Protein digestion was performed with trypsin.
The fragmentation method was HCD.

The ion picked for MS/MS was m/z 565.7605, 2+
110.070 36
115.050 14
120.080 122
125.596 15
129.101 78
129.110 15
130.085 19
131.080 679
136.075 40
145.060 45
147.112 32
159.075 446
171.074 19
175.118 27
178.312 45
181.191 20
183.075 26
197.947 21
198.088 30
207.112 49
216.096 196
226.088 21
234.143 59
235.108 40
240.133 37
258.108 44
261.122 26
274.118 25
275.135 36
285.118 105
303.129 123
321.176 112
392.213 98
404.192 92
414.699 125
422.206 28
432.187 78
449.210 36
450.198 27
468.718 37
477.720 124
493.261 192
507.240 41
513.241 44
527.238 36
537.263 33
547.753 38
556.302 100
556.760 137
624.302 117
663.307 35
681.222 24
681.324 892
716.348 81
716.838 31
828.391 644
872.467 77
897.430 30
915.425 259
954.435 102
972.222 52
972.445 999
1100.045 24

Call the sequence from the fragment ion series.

The precursor m/z of 565.7605 at charge 2+ translates to a neutral mass of 1129.506 Da.

Series: y; read from: C-terminus; start: water plus a proton (19.018):
y1 147.112: +128.094 = K
y2 234.143: +87.031 = S
y3 321.176: +87.033 = S
y4 392.213: +71.037 = A
y5 493.261: +101.048 = T
y6 624.302: +131.041 = M
y7 681.324: +57.022 = G
y8 828.391: +147.067 = F
y9 915.425: +87.034 = S
y10 972.445: +57.020 = G
Final y -> MH+: 158.07 = a mass that would fit A + S, or G + T

Series: b; read from: N-terminus; start: a proton (1.007):
b2 159.075: +158.068 = a mass that would fit A + S, or G + T
b3 216.096: +57.021 = G
b4 303.129: +87.033 = S
b5 450.198: +147.069 = F

So far the sequence reads [158.068 Da]GSFGMTASSK, with masses in place of the unread parts.

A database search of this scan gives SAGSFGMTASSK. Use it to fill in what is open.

SA accounts for the 158.068 gap (calc. 158.069).
Whole peptide: calculated 1129.507 Da, measured 1129.506.

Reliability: very strong
Peak identities: 147.112: y1 +K; 234.143: y2 +S; 321.176: y3 +S; 392.213: y4 +A; 493.261: y5 +T; 624.302: y6 +M; 681.324: y7 +G; 828.391: y8 +F; 414.699: y8++; 915.425: y9 +S; 972.445: y10 +G; 159.075: b2 +SA; 216.096: b3 +G; 303.129: b4 +S; 450.198: b5 +F; 129.101: y1-H2O; 130.085: y1-NH3; 663.307: y7-H2O; 449.210: y9-H2O++; 954.435: y10-H2O; 477.720: y10-H2O++; 513.241: y11-H2O++; 198.088: b3-H2O; 285.118: b4-H2O; 432.187: b5-H2O; 131.080: a2; 275.135: a4; 422.206: a5; 556.760: prec-H2O++; 145.060: GS internal; 207.112: SF-CO internal; 235.108: SF internal; 120.080: imm F